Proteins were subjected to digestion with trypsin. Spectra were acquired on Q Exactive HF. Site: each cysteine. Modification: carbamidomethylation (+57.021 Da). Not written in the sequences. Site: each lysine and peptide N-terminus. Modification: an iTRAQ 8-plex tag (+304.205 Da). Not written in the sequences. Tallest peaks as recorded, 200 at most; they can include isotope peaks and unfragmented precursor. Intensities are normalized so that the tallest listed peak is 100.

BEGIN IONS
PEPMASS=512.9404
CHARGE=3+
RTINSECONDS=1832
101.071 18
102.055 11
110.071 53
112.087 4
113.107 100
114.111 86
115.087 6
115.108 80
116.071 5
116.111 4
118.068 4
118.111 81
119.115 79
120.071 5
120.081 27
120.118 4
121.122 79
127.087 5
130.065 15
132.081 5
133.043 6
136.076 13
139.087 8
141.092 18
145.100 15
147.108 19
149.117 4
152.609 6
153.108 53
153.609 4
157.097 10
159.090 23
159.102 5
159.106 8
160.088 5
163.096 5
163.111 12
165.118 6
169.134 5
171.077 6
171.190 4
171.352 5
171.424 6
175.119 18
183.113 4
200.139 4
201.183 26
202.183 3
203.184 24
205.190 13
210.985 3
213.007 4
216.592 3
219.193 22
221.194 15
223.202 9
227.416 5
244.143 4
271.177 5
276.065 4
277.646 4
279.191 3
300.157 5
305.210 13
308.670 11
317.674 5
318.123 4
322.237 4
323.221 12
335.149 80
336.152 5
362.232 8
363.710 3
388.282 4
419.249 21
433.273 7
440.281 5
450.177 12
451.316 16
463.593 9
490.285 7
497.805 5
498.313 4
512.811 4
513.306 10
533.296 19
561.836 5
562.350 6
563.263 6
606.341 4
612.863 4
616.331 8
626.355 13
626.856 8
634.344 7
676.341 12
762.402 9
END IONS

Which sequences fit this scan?
* NNTQVLIN(deam)CR, probability 99%

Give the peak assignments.
175.119 y_1, 335.149 y_2, 450.177 y_3, 563.263 y_4, 676.341 y_5, 419.249 b_1, 533.296 b_2, 634.344 b_3, 762.402 b_4, 318.123 y_2-NH3, 616.331 b_3-H2O, 606.341 a_3, 101.071 Imm-Q, 112.087 Imm-R-NH3, 133.043 Imm-C(cam), 305.210 tag ion, 113.107 reporter ion, 114.111 reporter ion, 115.108 reporter ion, 116.111 reporter ion, 118.111 reporter ion, 119.115 reporter ion, 120.118 reporter ion, 121.122 reporter ion, 336.152 y_2 M+1

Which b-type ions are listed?
b1, b2, b3 and b4.

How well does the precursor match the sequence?
The computed m/z is 512.9417; the error is therefore -2.5 ppm.